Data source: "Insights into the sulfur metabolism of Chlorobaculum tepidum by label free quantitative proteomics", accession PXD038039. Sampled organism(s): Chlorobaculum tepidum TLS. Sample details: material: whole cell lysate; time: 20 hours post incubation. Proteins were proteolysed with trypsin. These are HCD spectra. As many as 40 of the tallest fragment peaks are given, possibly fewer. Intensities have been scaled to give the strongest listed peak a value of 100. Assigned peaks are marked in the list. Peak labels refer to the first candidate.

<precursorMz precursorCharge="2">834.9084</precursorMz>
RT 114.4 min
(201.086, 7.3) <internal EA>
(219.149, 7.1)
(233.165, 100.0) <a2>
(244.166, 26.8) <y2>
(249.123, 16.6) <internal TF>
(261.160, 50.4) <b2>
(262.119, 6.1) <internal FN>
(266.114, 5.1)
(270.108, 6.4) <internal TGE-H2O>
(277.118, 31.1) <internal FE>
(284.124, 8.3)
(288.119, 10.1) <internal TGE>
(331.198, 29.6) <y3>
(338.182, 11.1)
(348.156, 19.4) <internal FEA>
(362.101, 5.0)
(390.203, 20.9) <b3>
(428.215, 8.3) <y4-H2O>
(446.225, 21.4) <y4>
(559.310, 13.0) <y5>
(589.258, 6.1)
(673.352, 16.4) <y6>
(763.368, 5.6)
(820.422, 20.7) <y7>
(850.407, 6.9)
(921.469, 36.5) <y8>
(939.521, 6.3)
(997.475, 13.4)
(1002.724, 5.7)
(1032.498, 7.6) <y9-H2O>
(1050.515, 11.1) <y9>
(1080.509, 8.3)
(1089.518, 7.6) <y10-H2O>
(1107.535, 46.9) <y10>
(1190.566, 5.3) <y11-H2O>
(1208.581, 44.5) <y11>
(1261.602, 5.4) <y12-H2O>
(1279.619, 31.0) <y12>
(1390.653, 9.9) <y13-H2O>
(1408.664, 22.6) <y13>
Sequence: IFEATGETFNIDSPK (0.99)
Monoisotopic mass: 1667.8043 Da
Mass error: -1.2 ppm
Protein: DNA polymerase I (polA, Q8KBW5)
Position in protein: 590-604
Observed mass: 1667.802 Da
Residues whose order the peaks leave open: I1-F2, P14-K15